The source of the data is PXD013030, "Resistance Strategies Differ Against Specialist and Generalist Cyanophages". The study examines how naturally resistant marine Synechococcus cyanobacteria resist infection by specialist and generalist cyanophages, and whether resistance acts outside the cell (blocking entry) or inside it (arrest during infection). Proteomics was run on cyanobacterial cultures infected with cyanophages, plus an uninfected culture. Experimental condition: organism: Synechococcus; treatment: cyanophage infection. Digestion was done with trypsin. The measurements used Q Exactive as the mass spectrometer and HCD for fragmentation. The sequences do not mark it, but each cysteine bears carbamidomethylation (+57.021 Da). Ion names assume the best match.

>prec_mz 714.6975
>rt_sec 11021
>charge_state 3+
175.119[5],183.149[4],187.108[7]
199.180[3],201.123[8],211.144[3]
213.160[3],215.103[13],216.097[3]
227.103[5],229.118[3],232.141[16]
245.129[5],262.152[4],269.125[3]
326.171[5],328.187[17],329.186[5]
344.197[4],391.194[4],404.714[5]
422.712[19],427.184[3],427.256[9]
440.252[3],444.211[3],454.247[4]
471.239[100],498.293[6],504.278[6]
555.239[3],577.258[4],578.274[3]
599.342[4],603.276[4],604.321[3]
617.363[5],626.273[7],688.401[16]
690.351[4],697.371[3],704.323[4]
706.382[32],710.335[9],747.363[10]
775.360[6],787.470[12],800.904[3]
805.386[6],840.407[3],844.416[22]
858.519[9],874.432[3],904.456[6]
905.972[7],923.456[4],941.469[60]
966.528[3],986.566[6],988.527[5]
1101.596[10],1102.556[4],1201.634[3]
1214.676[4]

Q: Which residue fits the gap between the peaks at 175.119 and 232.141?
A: Observed difference: 57.022. Matching residue: glycine (G). Residue mass: 57.021.

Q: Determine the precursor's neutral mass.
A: 2141.071 Da, found by subtracting 1.00728 from the m/z and multiplying the difference by 3.

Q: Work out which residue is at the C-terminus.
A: Arginine [R].

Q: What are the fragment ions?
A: 175.119 y1 +R | 232.141 y2 +G | 577.258 y5 +ETD | 747.363 y7 +GI | 844.416 y8 +P | 422.712 y8^2 | 941.469 y9 +P | 471.239 y9^2 | 215.103 b2 +DV | 328.187 b3 +I | 427.256 b4 +V | 498.293 b5 +A | 599.342 b6 +T | 216.097 y4-NH3^2 | 923.456 y9-H2O | 840.407 b9-H2O | 187.108 a2 | 213.160 int VI | 245.129 int PF | 344.197 int PFV

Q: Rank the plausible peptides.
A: DVIVATGSDPFVPPGIETDGR - 0.99
Probable second peptide in the scan: QSLDQAVALLESR, charge 2, m/z 715.39; its peaks: 262.152 y2 | 391.194 y3 | 444.211 b4 | 504.278 y4 | 617.363 y5 | 688.401 y6 | 787.470 y7 | 986.566 y9 | 1101.596 y10 | 1214.676 y11